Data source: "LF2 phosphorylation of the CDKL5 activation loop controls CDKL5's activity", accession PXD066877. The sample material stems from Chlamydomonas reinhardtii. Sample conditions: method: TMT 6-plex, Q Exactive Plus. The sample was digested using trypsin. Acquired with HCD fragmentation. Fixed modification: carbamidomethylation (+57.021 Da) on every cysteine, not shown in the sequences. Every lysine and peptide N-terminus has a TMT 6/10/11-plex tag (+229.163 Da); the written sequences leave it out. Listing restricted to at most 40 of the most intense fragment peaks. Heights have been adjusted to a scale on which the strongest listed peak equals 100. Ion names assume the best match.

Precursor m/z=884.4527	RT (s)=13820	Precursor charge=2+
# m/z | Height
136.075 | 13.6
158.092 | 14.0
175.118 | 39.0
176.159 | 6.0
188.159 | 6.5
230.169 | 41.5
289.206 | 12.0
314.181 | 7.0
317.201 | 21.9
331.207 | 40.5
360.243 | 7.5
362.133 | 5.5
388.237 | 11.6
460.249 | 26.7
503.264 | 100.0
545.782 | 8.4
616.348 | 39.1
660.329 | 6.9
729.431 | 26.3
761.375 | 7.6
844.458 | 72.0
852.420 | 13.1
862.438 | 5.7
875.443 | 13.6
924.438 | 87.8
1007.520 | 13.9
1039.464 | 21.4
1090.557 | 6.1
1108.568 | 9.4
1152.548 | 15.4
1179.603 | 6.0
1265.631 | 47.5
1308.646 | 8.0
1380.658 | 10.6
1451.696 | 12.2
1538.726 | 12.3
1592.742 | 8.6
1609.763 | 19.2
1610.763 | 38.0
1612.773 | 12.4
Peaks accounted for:
ion	m/z
y1	175.118
y3	331.207
y4	460.249
y6	660.329
y7	761.375
y8	924.438
y9	1039.464
y10	1152.548
y11	1265.631
y12	1380.658
y13	1451.696
b1	317.201
b2	388.237
b3	503.264
b4	616.348
b5	729.431
b6	844.458
b7	1007.520
b8	1108.568
b9	1179.603
b10	1308.646
y1-NH3	158.092
y3-NH3	314.181
b8-H2O	1090.557
a1	289.206
a2	360.243
parent-H2O^2	875.443
immonium Y	136.075
intact tag	230.169
Ranking:
1. SADLIDYTAEEGVR (99%)
Mods: only the fixed ones
Elemental formula: C73[13C]4H123N18[15N]O28
Precursor mass error: +1.1 ppm
Share of listed intensity explained: 85%
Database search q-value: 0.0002
From protein: NADP-dependent glyceraldehyde-3-phosphate dehydrogenase (CHLRE_12g556600v5, A0A2K3D5S6)
Taxon: Chlamydomonas reinhardtii